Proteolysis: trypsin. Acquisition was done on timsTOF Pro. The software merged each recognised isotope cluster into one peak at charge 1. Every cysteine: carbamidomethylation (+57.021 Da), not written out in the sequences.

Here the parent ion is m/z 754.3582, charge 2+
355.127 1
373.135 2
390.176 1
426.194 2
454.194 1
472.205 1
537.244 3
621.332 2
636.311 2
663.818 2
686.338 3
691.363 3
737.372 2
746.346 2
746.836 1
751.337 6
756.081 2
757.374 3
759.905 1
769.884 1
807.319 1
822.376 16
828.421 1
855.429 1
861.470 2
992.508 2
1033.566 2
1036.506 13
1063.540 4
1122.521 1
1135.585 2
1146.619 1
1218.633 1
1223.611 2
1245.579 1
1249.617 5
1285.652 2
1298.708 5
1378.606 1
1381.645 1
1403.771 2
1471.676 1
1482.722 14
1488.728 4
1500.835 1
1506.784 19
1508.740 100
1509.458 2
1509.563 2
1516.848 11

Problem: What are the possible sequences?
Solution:
1) EENVK[hydroxyisobutyryl]ADVFHAY: 0.90

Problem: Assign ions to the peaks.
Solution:
- 355.127: b3-18
- 373.135: b3
- 390.176: y3
- 454.194: b4-18
- 472.205: b4
- 537.244: y4
- 636.311: y5
- 663.818: b11^2
- 686.338: b5
- 751.337: y6
- 757.374: b6
- 822.376: y7
- 1036.506: y8
- 1135.585: y9
- 1249.617: y10

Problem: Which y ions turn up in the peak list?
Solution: y3, y4, y5, y6, y7, y8, y9 and y10.

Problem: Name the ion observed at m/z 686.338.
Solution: m/z 686.338 is assigned as b5, that is, the first 5 residues (EENVK), charge 1+.

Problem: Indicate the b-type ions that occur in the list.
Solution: b3, b4, b5, b6 and b11.

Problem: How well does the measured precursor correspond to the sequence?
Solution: The m/z should be 754.3568 in theory, so the error is +1.8 ppm.